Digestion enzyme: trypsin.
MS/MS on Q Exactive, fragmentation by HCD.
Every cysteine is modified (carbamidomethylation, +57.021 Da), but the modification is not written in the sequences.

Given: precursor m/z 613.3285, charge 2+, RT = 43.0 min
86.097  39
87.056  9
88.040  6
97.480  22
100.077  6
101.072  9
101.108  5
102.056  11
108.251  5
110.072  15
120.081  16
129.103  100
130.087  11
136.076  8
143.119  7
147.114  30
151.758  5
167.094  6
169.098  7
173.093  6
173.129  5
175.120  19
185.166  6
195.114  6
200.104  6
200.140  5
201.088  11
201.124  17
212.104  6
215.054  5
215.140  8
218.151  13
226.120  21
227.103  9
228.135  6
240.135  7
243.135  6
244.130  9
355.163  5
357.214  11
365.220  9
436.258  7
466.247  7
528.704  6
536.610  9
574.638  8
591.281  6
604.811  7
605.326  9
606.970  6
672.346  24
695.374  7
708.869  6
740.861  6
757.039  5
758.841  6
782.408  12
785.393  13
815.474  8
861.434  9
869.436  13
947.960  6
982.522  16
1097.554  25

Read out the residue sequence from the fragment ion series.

The 2+ precursor at m/z 613.3285 corresponds to a neutral mass of 1224.642 Da.

The y series goes from the C-terminus, and its starting value is water plus a proton (19.018):
y1 147.114: +128.096 = K
y2 218.151: +71.037 = A
y3 365.220: +147.069 = F
y4 436.258: +71.038 = A
y? 695.374: +259.116 = possibly C(+57.02) + V, or K + M, or M + Q
y? 782.408: +87.034 = S
y? 869.436: +87.028 = S
y? 982.522: +113.086 = L/I
y? 1097.554: +115.032 = D
Spacing between the final y ion and MH+: 128.10 = K

In the b series, reading runs from the N-terminus and begins at a proton (1.007):
b2 244.130: +243.123 = possibly D + K, or R + S
b3 357.214: +113.084 = L/I
b? 861.434: +504.220 = a stretch that the mass alone does not identify
End of the b ladder to MH+ - H2O: 346.21 = a stretch that the mass alone does not identify

What the steps support is KDLSS[259.116]AFAK; they leave the rest open. L is written for L/I.

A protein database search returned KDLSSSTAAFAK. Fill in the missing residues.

259.116: STA, 259.117 by calculation
The whole peptide comes to 1224.635 Da, against 1224.642 measured.

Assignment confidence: 99%
Fragment matches:
86.097 imm(L/I)
88.040 imm(D)
101.108 a1
120.081 imm(F)
129.103 y1-H2O
130.087 y1-NH3
147.114 y1
200.140 y2-H2O
201.124 y2-NH3
218.151 y2
226.120 b2-H2O
227.103 b2-NH3
244.130 b2
357.214 b3
365.220 y3
436.258 y4
604.811 prec-NH3 2+
695.374 y7
782.408 y8
861.434 b9
869.436 y9
982.522 y10
1097.554 y11